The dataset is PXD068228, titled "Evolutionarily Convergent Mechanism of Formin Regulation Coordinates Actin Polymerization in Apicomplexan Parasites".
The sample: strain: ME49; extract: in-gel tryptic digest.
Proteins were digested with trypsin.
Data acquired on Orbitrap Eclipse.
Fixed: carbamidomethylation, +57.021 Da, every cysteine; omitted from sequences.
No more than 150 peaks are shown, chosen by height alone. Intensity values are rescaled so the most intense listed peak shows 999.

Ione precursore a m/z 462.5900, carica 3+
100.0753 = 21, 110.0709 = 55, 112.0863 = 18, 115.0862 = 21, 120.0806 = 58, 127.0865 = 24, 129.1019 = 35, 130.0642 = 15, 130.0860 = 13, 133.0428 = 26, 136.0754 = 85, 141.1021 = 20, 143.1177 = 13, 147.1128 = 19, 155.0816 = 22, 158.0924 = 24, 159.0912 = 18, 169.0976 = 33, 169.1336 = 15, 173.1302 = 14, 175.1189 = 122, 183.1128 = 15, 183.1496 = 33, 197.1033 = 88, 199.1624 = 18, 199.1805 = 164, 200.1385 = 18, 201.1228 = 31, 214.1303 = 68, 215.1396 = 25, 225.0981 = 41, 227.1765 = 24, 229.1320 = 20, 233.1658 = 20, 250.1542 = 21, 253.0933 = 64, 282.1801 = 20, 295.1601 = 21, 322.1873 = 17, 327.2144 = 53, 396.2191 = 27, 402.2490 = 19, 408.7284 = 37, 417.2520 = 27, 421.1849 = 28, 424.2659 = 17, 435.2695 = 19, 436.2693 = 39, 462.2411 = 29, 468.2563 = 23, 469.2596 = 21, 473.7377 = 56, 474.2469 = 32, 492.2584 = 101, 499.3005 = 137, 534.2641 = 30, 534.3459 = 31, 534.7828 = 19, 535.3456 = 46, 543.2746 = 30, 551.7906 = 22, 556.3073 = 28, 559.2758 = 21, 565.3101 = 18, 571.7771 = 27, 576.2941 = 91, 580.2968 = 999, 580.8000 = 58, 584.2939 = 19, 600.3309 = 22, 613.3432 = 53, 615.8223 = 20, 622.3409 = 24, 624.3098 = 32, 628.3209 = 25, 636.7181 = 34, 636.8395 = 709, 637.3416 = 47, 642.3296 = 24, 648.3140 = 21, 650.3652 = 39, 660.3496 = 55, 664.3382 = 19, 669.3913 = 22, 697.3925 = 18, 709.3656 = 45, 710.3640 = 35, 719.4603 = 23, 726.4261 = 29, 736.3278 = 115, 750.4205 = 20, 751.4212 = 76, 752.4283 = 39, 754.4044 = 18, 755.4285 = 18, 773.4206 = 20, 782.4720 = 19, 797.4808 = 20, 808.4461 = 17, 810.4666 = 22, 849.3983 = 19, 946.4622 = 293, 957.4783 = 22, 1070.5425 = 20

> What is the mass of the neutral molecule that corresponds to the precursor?
First m/z − 1.00728, then × 3: 1384.748 Da.

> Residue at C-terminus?
Residue: arginine (R).

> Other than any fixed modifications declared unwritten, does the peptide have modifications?
Modifications to report: none.

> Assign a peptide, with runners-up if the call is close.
{"LLGRPICLGCAR": "confident"}

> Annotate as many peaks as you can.
ion	m/z
imm. R-NH3	112.0863
imm. C(cam)	133.0428
y1-NH3	158.0924
y1	175.1189
a2	199.1805
internal GR	214.1303
b2	227.1765
y2-NH3	229.1320
internal LGR	327.2144
internal LGRP	424.2659
y8^2+	473.7377
y9-NH3^2+	543.2746
y9^2+	551.7906
y5-NH3	559.2758
y10-NH3^2+	571.7771
y5	576.2941
y10^2+	580.2968
y10^2+ M+1	580.8000
y11-NH3^2+	628.3209
y11^2+	636.8395
y11^2+ M+1	637.3416
y6	736.3278
a7	782.4720
b7	810.4666
y7	849.3983
y8	946.4622

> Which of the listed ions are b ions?
b2 and b7.

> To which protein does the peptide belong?
Uncharacterized protein (TGME49_209280, S8FEX8), residues 890 to 901.